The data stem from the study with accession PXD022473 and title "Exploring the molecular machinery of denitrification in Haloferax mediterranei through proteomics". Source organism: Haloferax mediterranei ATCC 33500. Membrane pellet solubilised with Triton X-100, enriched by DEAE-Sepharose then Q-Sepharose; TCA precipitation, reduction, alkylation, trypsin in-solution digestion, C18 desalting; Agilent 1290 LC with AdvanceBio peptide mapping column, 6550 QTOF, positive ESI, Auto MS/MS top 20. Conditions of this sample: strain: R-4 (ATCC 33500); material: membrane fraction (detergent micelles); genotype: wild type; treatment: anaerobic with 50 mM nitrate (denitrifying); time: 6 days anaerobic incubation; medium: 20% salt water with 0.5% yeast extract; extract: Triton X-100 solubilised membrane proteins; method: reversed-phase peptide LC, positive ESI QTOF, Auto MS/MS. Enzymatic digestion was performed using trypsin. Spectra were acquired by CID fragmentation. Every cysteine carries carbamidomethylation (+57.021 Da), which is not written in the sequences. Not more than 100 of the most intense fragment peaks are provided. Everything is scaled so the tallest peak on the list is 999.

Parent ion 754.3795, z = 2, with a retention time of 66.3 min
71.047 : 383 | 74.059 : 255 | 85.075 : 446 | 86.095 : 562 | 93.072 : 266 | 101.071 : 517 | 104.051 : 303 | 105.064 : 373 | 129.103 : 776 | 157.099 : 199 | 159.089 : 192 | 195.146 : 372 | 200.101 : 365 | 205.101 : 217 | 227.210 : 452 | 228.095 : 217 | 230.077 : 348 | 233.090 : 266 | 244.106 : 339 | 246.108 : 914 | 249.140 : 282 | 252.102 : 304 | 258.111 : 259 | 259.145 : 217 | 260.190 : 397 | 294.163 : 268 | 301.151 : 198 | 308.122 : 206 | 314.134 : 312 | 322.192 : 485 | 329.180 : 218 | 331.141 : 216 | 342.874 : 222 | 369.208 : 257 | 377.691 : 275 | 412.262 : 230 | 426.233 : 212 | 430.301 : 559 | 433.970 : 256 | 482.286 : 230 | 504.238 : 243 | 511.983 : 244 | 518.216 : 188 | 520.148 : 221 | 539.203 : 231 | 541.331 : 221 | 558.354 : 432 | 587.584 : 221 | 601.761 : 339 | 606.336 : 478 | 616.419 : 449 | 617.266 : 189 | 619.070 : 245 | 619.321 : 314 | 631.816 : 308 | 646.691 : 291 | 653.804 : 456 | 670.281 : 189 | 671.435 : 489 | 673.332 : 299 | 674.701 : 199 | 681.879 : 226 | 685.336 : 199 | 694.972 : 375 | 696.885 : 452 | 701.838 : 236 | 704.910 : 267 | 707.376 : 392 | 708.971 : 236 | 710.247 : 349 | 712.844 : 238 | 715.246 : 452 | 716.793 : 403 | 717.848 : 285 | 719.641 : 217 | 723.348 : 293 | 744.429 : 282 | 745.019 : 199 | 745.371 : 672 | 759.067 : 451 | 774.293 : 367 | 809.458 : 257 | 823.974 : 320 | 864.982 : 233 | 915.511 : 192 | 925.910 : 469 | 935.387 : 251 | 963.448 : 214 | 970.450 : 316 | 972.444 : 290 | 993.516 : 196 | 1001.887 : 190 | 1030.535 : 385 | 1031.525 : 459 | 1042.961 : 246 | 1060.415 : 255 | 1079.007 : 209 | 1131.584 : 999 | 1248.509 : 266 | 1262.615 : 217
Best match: SGTMTDDELQAVLK - 90%
Formula: C62H106N16O25S | Theoretical neutral mass: 1506.7236 Da | Share of listed intensity explained: 27% | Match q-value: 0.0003 | Protein: Cell division protein FtsZ (ftsZ, Q9V2S6) | Location: 31-44 | Observed mass: 1506.744 Da | Order not shown by the fragments: S1-T3, D7-E8, A11-K14
Fragment ions: 74.059 (imm. T) | 86.095 (imm. L/I) | 101.071 (imm. Q) | 104.051 (imm. M) | 129.103 (y1-H2O) | 228.095 (b3-H2O) | 246.108 (b3) | 430.301 (y4) | 541.331 (y5-NH3) | 558.354 (y5) | 631.816 (y11²⁺) | 671.435 (y6) | 673.332 (y12-H2O²⁺) | 701.838 (y13-H2O²⁺) | 745.371 (parent-H2O²⁺) | 915.511 (y8) | 1030.535 (y9) | 1060.415 (b10-H2O) | 1131.584 (y10) | 1262.615 (y11)